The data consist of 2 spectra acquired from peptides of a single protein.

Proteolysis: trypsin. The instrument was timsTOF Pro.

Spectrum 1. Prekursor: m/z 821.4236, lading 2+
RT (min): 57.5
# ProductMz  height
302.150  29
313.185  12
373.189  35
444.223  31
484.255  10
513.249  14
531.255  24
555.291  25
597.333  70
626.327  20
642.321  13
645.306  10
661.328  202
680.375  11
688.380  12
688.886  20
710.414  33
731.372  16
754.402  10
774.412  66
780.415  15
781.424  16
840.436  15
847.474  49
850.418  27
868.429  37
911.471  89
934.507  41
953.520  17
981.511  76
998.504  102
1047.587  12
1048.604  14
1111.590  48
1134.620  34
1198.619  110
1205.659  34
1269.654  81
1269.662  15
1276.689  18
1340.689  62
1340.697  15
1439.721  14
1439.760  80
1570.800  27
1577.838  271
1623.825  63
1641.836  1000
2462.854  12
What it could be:
- AMVAASLSHLPLM[Oxidation]ER 0.99
Peaks accounted for: b3+ at 302.15 | b4+ at 373.19 | b5+ at 444.22 | b6-H2O+ at 513.25 | b6+ at 531.26 | y5-CH4SO+ at 597.33 | b7-H2O+ at 626.33 | y5+ at 661.33 | y6-CH4SO+ at 710.41 | b8+ at 731.37 | y6+ at 774.41 | a9+ at 840.44 | y7-CH4SO+ at 847.47 | b9-H2O+ at 850.42 | b9+ at 868.43 | y7+ at 911.47 | y8-CH4SO+ at 934.51 | a10+ at 953.52 | b10+ at 981.51 | y8+ at 998.50 | y9-CH4SO+ at 1047.59 | y9+ at 1111.59 | y10-CH4SO+ at 1134.62 | y10+ at 1198.62 | y11-CH4SO+ at 1205.66 | y11+ at 1269.66 | y12-CH4SO+ at 1276.69 | y12+ at 1340.70 | y13+ at 1439.76 | y14+ at 1570.80 | precursor+ at 1641.84

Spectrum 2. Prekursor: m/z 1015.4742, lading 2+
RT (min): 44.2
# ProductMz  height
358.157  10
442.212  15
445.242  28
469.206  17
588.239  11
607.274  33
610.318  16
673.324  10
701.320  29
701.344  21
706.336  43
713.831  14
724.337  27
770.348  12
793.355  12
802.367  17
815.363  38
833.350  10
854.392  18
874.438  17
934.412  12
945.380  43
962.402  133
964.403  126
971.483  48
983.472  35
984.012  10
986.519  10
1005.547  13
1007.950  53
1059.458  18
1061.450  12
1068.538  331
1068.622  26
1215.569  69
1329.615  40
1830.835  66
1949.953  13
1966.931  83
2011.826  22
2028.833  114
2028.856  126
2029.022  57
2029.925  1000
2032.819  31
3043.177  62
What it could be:
- AQVEC[Carbamidomethyl]LNM[Oxidation]PPPAVM[Oxidation]DPTK 0.99
Peaks accounted for: b5+ at 588.24 | y5+ at 607.27 | b6+ at 701.32 | y6+ at 706.34 | y14-NH3++ at 793.36 | b7+ at 815.36 | y8+ at 874.44 | a8+ at 934.41 | b8-NH3+ at 945.38 | b8+ at 962.40 | y9+ at 971.48 | precursor-CH4SO++ at 983.47 | b9+ at 1059.46 | y10+ at 1068.54 | y11+ at 1215.57 | y12+ at 1329.62 | y16+ at 1830.84 | precursor+ at 2029.93

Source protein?
Apolipoprotein M (A0A8D0DDP5, Sander lucioperca).

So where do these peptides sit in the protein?
AMVAASLSHLPLMER (44-58), AQVECLNMPPPAVMDPTK (158-175).

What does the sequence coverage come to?
The peptides cover 33 of the 189 residues, i.e. 17%.